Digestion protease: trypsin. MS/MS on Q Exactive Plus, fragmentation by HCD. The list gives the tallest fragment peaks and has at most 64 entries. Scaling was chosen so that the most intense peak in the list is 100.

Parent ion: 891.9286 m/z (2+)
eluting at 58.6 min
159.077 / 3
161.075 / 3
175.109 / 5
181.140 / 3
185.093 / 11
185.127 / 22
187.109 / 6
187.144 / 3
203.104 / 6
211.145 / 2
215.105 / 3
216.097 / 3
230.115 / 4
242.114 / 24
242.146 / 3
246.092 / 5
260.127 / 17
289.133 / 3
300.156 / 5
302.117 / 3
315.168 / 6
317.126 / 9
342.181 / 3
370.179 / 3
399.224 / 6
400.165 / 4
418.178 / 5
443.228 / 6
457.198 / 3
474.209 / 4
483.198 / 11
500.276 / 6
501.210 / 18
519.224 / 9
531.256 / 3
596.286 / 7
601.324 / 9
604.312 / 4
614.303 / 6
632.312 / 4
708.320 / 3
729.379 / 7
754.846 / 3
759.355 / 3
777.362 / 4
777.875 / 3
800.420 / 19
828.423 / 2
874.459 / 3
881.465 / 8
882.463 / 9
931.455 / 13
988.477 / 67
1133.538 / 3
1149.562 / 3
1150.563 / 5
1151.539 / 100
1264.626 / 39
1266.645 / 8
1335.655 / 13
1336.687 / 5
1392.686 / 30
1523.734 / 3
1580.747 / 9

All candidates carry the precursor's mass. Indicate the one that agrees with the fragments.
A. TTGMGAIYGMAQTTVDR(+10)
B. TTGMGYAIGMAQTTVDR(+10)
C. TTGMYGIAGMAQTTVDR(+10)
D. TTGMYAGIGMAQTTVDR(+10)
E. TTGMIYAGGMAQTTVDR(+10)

Choice A, TTGMGAIYGMAQTTVDR(+10).

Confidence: 99%
Fragment ions: internal-TG = 159.08, a2 = 175.11, b2-H2O = 185.09, y1 = 185.13, internal-VD-CO = 187.11, b2 = 203.10, internal-VD = 215.11, internal-QT = 230.12, b3-H2O = 242.11, internal-GMG = 246.09, b3 = 260.13, y2 = 300.16, y3 = 399.22, y4 = 500.28, b6-H2O = 501.21, b6 = 519.22, y5 = 601.32, a7 = 604.31, b7-H2O = 614.30, b7 = 632.31, y6 = 729.38, b8-H2O = 777.36, y7 = 800.42, y8 = 931.46, y9 = 988.48, y10-H2O = 1133.54, y10 = 1151.54, y11 = 1264.63, y12 = 1335.66, y13 = 1392.69, y14 = 1523.73, y15 = 1580.75